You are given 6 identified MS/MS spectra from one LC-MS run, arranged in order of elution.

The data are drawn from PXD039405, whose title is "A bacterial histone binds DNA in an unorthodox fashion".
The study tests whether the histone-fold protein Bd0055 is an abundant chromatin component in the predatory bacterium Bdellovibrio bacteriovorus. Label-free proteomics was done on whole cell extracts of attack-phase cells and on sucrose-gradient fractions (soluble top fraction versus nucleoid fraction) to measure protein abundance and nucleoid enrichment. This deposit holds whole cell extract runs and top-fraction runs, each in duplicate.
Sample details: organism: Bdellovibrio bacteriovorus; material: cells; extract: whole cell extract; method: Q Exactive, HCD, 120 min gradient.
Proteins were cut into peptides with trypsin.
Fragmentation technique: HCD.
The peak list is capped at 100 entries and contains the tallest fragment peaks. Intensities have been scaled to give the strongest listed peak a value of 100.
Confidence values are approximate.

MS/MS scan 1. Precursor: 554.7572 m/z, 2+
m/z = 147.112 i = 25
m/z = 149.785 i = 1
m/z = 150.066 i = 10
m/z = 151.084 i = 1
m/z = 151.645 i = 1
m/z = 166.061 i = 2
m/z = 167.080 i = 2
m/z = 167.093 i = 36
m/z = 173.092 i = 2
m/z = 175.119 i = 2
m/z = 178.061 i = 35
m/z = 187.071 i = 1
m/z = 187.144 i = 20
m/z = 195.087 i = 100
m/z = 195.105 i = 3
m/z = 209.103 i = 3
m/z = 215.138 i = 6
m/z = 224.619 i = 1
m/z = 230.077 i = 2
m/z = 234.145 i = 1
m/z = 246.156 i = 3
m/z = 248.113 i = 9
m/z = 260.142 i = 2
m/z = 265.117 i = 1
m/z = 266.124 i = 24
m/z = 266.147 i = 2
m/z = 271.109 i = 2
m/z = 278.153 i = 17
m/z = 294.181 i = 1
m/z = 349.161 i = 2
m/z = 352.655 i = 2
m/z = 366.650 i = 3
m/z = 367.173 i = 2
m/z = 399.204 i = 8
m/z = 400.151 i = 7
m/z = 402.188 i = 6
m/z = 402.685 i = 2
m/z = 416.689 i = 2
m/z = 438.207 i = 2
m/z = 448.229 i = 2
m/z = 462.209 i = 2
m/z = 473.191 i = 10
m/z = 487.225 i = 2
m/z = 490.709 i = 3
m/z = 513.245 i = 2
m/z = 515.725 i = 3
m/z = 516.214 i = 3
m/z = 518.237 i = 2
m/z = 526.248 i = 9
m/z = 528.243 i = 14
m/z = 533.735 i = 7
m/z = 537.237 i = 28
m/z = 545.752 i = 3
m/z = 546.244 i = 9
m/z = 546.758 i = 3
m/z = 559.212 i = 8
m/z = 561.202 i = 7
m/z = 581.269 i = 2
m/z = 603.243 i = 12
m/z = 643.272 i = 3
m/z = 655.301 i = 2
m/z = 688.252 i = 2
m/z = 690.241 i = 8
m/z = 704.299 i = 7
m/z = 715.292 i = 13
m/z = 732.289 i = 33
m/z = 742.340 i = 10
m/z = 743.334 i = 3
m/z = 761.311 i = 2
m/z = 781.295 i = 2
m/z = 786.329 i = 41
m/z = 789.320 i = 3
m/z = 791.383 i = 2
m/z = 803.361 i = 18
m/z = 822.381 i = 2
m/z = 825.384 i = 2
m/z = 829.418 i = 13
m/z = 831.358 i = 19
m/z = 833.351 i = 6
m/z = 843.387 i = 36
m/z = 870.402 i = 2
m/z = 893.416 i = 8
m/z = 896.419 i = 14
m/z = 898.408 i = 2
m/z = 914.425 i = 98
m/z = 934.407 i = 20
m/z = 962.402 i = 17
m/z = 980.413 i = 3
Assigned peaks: {"147.112": "y1 +K", "278.153": "y2 +M", "528.243": "y4 +E(+21.98)V", "643.272": "y5 +D", "742.340": "y6 +V", "843.387": "y7 +T", "914.425": "y8 +A", "526.248": "y9++ +H", "195.087": "b2 +GH", "266.124": "b3 +A", "367.173": "b4 +T", "581.269": "b6 +VD", "732.289": "b7 +E(+21.98)", "366.650": "b7++", "831.358": "b8 +V", "962.402": "b9 +M", "260.142": "y2-H2O", "825.384": "y7-H2O", "896.419": "y8-H2O", "248.113": "b3-H2O", "349.161": "b4-H2O", "448.229": "b5-H2O", "224.619": "b5-H2O++", "167.093": "a2", "704.299": "a7", "803.361": "a8", "934.407": "a9", "545.752": "p-H2O++", "546.244": "p-NH3++", "173.092": "internal-AT", "209.103": "internal-HA"}
Leading candidate: GHATVDEVMK with a sodium ion in place of a proton (+21.982 Da); the site is not settled
Confidence: 90%

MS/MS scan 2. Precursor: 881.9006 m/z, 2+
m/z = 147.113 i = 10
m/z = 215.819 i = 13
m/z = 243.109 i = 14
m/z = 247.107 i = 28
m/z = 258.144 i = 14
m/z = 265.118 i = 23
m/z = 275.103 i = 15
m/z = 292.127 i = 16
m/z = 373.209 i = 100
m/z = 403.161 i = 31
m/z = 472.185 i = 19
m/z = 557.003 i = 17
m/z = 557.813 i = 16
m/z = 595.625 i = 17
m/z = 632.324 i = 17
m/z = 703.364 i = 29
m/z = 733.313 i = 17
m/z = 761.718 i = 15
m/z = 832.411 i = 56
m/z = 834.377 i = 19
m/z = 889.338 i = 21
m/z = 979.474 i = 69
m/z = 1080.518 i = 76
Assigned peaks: {"147.113": "y1 +K", "373.209": "y3 +PE", "632.324": "y6 +GTT", "703.364": "y7 +A", "832.411": "y8 +E", "979.474": "y9 +F", "1080.518": "y10 +T", "258.144": "y2-H2O", "275.103": "b2-H2O", "403.161": "b3-H2O", "265.118": "a2", "243.109": "internal-QN", "292.127": "internal-YQ"}
Leading candidate: EYQNFTFEAGTTPEK as its M+1 isotope
Confidence: 95%
Chemical formula: C79H112N18O28 | Protein match: Aerobactin siderophore biosynthesis protein iucA (iucA, Q6MMQ0) | Protein's organism: Bdellovibrio bacteriovorus | Residues the ladder does not order: E1-F5, G10-T12, P13-E14

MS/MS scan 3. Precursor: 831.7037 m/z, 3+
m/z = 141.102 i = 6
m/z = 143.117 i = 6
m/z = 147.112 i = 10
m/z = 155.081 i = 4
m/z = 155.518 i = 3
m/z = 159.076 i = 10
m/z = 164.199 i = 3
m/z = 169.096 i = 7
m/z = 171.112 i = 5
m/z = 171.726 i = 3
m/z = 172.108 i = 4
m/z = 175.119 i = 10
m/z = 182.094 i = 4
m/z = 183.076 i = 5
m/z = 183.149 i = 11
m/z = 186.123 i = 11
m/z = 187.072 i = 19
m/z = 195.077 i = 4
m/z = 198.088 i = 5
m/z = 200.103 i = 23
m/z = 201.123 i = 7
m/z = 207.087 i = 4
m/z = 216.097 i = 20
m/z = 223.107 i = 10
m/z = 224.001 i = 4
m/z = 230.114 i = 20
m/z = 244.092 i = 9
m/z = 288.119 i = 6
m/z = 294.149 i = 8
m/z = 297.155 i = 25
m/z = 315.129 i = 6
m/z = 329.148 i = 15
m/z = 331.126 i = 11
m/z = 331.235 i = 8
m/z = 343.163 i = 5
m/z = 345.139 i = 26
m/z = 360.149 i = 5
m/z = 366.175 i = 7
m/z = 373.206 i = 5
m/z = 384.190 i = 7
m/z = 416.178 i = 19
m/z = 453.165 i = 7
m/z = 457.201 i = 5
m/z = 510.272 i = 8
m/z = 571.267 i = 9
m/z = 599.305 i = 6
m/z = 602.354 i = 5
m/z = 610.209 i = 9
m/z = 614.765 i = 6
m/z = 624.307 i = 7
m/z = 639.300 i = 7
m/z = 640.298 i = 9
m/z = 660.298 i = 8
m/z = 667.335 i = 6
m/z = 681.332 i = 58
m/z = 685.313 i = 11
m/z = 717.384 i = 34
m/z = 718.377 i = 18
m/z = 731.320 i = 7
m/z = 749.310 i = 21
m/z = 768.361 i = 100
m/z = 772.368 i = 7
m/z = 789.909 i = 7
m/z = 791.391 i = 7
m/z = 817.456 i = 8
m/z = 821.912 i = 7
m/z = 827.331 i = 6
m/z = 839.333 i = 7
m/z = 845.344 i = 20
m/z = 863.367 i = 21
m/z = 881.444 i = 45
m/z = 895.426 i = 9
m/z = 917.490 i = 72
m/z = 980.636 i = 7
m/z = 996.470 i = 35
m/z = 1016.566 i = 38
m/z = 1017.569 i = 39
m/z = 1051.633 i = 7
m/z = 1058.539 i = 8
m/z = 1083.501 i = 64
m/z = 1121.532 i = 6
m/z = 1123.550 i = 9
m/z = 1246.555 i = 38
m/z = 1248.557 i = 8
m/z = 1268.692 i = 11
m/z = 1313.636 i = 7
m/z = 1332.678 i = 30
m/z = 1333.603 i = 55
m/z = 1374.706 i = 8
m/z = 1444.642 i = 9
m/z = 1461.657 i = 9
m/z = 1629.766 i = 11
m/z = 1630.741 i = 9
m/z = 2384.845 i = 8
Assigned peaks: {"175.119": "y1 +R", "510.272": "y4 +ATY", "624.307": "y5 +N", "681.332": "y6 +G", "768.361": "y7 +S", "881.444": "y8 +I", "996.470": "y9 +D", "1083.501": "y10 +S", "1333.603": "y12 +SY", "1461.657": "y13 +Q", "731.320": "y13++", "1629.766": "y15 +PA", "230.114": "b2 +TQ", "345.139": "b3 +D", "416.178": "b4 +A", "863.367": "b8", "1246.555": "b12", "1444.642": "y13-NH3", "685.313": "b7-H2O", "845.344": "b8-H2O", "141.102": "internal-PA-CO", "159.076": "internal-AS", "169.096": "internal-PA", "172.108": "internal-AQ-CO", "187.072": "internal-DA", "198.088": "internal-QS-H2O", "200.103": "internal-AQ", "201.123": "internal-SL", "216.097": "internal-QS", "244.092": "internal-QD", "297.155": "internal-PAQ", "315.129": "internal-QDA", "384.190": "internal-PAQS"}
Leading candidate: TQDASSLC(+57.02)PAQSYSDISGNATYR as its M+1 isotope
Confidence: 98%
Chemical formula: C102H158N30O41S | Protein match: Uncharacterized protein (B9G79_00800, A0A1Z3N400) | Protein's organism: Bdellovibrio bacteriovorus | Residues the ladder does not order: T1-Q2, S5-C8, P9-A10, A20-Y22

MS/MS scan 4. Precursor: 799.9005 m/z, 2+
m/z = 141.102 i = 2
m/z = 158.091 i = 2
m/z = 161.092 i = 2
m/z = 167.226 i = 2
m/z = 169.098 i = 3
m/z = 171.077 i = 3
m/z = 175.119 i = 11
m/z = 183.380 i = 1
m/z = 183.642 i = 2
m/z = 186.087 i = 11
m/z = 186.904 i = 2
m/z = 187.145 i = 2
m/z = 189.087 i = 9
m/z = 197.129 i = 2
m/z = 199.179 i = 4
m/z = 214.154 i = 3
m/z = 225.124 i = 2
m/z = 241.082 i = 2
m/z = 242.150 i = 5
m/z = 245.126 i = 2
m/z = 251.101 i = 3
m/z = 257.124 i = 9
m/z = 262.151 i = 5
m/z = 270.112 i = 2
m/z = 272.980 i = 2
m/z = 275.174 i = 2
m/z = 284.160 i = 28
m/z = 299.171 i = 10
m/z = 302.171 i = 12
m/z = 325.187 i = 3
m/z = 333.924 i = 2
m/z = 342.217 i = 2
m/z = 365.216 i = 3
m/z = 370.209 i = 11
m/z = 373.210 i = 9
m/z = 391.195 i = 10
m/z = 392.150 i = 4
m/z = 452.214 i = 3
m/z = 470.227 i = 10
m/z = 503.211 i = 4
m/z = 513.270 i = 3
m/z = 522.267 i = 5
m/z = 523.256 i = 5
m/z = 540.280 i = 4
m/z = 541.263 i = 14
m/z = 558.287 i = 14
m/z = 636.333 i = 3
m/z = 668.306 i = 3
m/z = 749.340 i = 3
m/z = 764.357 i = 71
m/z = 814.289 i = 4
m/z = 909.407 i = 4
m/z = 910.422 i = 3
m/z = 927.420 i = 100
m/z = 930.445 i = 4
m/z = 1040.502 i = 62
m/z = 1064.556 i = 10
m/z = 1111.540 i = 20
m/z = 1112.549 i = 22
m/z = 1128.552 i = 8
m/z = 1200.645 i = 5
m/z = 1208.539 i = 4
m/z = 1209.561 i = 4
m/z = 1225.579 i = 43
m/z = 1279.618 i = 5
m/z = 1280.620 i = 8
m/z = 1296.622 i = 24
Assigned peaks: {"175.119": "y1 +R", "262.151": "y2 +S", "391.195": "y3 +E", "764.357": "y6 +PFE", "927.420": "y7 +Y", "1040.502": "y8 +I", "1111.540": "y9 +A", "1225.579": "y10 +N", "1296.622": "y11 +A", "189.087": "b2 +ST", "302.171": "b3 +I", "373.210": "b4 +A", "558.287": "b6 +NA", "158.091": "y1-NH3", "245.126": "y2-NH3", "503.211": "y4-NH3", "909.407": "y7-H2O", "171.077": "b2-H2O", "284.160": "b3-H2O", "470.227": "b5-NH3", "540.280": "b6-H2O", "541.263": "b6-NH3", "161.092": "a2", "186.087": "internal-AN", "257.124": "internal-ANA", "299.171": "internal-IAN", "370.209": "internal-IANA", "1112.549": "y9 isotope"}
Leading candidate: STIANAIYPFEESR as its M+1 isotope
Confidence: 99%
Chemical formula: C71H108N18O24 | Protein match: Uncharacterized protein (Bd3023, Q6MIX2) | Protein's organism: Bdellovibrio bacteriovorus | Residues the ladder does not order: S1-T2, P9-E11

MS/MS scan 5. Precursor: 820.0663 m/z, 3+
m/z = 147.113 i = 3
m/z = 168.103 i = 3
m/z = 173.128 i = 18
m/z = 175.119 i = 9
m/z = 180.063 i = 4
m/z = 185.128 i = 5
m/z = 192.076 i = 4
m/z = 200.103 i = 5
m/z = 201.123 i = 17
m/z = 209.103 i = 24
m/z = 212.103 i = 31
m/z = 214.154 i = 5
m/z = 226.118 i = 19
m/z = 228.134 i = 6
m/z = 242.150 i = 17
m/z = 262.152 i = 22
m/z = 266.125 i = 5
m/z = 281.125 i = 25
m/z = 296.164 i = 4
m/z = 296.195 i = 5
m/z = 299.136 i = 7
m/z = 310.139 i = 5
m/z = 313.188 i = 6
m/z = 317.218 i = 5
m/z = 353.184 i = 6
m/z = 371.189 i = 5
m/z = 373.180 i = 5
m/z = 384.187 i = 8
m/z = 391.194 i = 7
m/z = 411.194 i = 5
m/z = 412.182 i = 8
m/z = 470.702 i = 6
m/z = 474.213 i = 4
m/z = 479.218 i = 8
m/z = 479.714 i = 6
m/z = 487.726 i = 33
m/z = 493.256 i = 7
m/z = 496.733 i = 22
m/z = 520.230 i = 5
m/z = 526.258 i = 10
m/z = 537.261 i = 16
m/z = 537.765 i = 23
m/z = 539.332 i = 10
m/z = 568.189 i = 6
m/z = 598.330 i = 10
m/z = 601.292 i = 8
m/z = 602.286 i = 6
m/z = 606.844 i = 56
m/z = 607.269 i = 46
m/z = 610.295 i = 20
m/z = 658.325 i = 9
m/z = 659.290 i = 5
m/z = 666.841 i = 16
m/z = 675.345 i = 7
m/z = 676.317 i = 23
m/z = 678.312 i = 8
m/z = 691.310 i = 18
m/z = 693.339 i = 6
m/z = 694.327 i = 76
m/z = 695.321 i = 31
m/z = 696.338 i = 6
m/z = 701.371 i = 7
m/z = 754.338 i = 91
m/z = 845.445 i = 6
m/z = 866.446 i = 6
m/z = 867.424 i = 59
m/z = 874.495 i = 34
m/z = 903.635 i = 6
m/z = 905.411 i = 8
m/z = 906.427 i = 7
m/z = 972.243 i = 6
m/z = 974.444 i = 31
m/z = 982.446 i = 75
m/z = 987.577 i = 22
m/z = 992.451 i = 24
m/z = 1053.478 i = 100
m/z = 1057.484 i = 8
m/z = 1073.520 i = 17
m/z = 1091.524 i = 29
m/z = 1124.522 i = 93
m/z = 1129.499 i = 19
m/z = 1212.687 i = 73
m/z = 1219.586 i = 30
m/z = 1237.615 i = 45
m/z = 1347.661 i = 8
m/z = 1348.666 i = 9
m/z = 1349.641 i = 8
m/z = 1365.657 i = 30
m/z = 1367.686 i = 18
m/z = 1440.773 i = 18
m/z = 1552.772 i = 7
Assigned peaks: {"175.119": "y1 +R", "262.152": "y2 +S", "391.194": "y3 +E", "520.230": "y4 +E", "607.269": "y5 +S", "754.338": "y6 +F", "867.424": "y7 +I", "982.446": "y8 +D", "1053.478": "y9 +A", "1124.522": "y10 +A", "1237.615": "y11 +L", "1365.657": "y12 +Q", "209.103": "b2 +AH", "266.125": "b3 +G", "493.256": "b5 +LN", "694.327": "b7 +SN", "905.411": "b9 +PN", "992.451": "b10 +S", "496.733": "b10++", "1091.524": "b11 +V", "1219.586": "b12 +Q", "610.295": "b12++", "666.841": "b13++ +L", "373.180": "y3-H2O", "1347.661": "y12-H2O", "676.317": "b7-H2O", "974.444": "b10-H2O", "487.726": "b10-H2O++", "1073.520": "b11-H2O", "537.261": "b11-H2O++", "601.292": "b12-H2O++", "658.325": "b13-NH3++", "185.128": "internal-LA", "212.103": "internal-NP", "214.154": "internal-QL-CO", "228.134": "internal-LN", "242.150": "internal-QL", "281.125": "internal-SNP-H2O", "299.136": "internal-SNP", "313.188": "internal-QLA", "526.258": "internal-PNSVQ", "537.765": "b11-H2O++ isotope", "1348.666": "y12-H2O isotope"}
Leading candidate: AHGLNSNPNSVQLAADIFSEESR as its M+2 isotope
Confidence: 99%
Chemical formula: C103H162N32O38 | Protein match: diguanylate cyclase (B9G79_00860, A0A1Z3N416) | Protein's organism: Bdellovibrio bacteriovorus | Residues the ladder does not order: A1-H2, L4-N5, S6-N7, P8-N9

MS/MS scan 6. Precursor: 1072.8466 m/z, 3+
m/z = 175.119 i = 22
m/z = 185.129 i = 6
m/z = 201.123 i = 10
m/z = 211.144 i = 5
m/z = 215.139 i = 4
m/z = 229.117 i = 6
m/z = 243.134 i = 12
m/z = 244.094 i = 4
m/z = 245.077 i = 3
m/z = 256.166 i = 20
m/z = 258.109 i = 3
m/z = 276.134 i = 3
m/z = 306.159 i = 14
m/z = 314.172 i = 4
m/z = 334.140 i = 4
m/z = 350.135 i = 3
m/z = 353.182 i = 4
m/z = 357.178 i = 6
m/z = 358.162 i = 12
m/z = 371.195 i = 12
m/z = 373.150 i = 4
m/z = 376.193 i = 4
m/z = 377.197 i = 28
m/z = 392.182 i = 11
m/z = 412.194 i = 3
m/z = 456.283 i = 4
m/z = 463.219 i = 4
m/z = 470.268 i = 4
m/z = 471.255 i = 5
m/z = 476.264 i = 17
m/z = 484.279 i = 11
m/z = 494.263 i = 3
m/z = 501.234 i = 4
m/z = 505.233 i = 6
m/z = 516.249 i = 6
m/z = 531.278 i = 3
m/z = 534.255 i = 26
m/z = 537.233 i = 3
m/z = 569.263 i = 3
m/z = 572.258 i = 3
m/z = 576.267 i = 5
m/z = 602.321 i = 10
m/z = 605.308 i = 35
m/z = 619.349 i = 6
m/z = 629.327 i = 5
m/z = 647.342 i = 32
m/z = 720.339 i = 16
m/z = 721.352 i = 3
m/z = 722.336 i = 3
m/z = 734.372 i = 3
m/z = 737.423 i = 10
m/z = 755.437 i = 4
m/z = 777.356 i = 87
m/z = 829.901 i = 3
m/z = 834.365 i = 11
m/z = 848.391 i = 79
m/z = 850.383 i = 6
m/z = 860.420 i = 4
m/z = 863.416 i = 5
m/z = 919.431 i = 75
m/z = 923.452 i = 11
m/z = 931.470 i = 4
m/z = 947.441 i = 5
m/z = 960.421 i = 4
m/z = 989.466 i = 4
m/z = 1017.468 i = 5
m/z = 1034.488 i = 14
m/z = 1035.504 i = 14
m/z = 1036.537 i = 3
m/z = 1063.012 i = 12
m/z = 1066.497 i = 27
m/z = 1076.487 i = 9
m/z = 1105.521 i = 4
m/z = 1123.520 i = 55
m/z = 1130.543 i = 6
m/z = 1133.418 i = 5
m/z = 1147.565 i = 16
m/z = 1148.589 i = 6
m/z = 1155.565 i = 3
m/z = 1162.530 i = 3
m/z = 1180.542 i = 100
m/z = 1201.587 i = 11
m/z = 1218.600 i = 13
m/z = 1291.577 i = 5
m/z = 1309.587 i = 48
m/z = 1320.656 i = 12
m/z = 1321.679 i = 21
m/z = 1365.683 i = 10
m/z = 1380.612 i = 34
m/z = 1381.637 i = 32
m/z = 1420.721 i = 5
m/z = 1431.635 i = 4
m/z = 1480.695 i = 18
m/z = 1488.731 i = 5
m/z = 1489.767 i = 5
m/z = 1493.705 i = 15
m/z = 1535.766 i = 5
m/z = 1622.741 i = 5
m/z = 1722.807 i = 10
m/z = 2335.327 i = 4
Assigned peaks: {"175.119": "y1 +R", "306.159": "y2 +M", "377.197": "y3 +A", "476.264": "y4 +V", "605.308": "y5 +E", "720.339": "y6 +D", "777.356": "y7 +G", "848.391": "y8 +A", "919.431": "y9 +A", "1066.497": "y10 +F", "1123.520": "y11 +G", "1180.542": "y12 +G", "1309.587": "y13 +E", "1380.612": "y14 +A", "1493.705": "y15 +L", "1622.741": "y16 +E", "256.166": "b3 +AAL", "534.255": "b5 +YD", "647.342": "b6 +I", "734.372": "b7 +S", "863.416": "b8 +E", "1034.488": "b10 +NG", "1147.565": "b11 +L", "1218.600": "b12 +A", "1365.683": "b13 +F", "1480.695": "b14 +D", "1722.807": "b16 +LE", "1105.521": "y11-H2O", "1162.530": "y12-H2O", "1291.577": "y13-H2O", "516.249": "b5-H2O", "629.327": "b6-H2O", "960.421": "b9-NH3", "1130.543": "b11-NH3", "1201.587": "b12-NH3", "619.349": "a6", "185.129": "internal-AL", "201.123": "internal-IS", "215.139": "internal-LE-CO", "229.117": "internal-DI", "243.134": "internal-LE", "244.094": "internal-EN", "245.077": "internal-DE", "258.109": "internal-AEG", "276.134": "internal-GFA", "314.172": "internal-ELA", "334.140": "internal-AFD", "358.162": "internal-DLE", "371.195": "internal-LAEG", "392.182": "internal-LYD", "463.219": "internal-ALYD", "505.233": "internal-FDLE"}
Leading candidate: AALYDISENGLAFDLELAEGGFAAGDEVAMR as its M+1 isotope
Confidence: 98%
Chemical formula: C141H215N35O49S | Protein match: PilZ domain-containing protein (Bd0760, Q6MPT1) | Protein's organism: Bdellovibrio bacteriovorus | Residues the ladder does not order: A1-L3, Y4-D5, N9-G10